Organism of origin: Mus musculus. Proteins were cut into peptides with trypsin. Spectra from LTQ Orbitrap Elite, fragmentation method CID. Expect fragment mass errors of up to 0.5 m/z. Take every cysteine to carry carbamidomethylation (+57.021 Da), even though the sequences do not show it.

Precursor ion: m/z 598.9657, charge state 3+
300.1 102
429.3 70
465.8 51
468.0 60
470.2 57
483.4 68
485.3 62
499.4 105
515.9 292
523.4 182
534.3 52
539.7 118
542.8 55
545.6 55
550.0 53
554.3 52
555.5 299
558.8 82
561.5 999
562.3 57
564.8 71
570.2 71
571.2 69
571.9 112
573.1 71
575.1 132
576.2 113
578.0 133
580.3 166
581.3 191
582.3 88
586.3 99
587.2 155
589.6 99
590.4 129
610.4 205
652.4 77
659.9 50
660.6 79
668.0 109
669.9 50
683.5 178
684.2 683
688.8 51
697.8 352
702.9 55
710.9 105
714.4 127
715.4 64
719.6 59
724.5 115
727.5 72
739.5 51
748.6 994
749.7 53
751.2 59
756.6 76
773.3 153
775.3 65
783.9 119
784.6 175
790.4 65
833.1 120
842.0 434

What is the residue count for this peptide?
Residues: 17.

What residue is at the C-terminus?
Lysine (K).

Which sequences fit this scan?
[Acetyl]-ADAEM[Oxidation]AAFGAAAPFLRK (prob. 95%)

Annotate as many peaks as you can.
561.5	y16+++
748.6	y14++
684.2	y13++
610.4	y12++
575.1	y11++
714.4	y6-NH3
783.9	y15++
539.7	y10++
499.4	y14+++
300.1	b3
660.6	y5
429.3	b4
715.4	y6-NH3 iso1
465.8	y9++

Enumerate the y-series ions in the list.
y5, y9, y10, y11, y12, y13, y14, y15 and y16.